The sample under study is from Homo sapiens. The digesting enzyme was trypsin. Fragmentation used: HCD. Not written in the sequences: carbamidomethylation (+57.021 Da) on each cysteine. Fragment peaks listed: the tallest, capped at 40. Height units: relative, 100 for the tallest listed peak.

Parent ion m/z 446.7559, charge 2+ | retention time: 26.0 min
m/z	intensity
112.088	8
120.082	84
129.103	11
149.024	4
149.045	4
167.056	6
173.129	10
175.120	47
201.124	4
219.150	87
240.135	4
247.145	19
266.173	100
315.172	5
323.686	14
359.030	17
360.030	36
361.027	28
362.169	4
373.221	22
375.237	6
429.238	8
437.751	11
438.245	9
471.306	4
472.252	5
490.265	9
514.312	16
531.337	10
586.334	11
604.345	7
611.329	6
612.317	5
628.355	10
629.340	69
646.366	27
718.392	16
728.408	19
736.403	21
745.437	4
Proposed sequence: FVDSLRR (confidence 75%); FVDSIRR (confidence 15%)
Neutral mass: 891.497 Da
What each peak is, taking the likeliest candidate: 266.173 (y4++); 219.150 (a2+); 120.082 (imm. F); 629.340 (y5-NH3+); 175.120 (y1+); 646.366 (y5+); 373.221 (y6++); 728.408 (y6-NH3+); 247.145 (b2+); 718.392 (b6+); 514.312 (y4-NH3+); 323.686 (y5++); 437.751 (parent-H2O++); 531.337 (y4+); 628.355 (y5-H2O+); 173.129 (internal SL-CO); 438.245 (parent-NH3++); 112.088 (imm. R-NH3); 472.252 (internal DSLR); 315.172 (y5-NH3++); 745.437 (y6+); 362.169 (b3+); 201.124 (internal SL)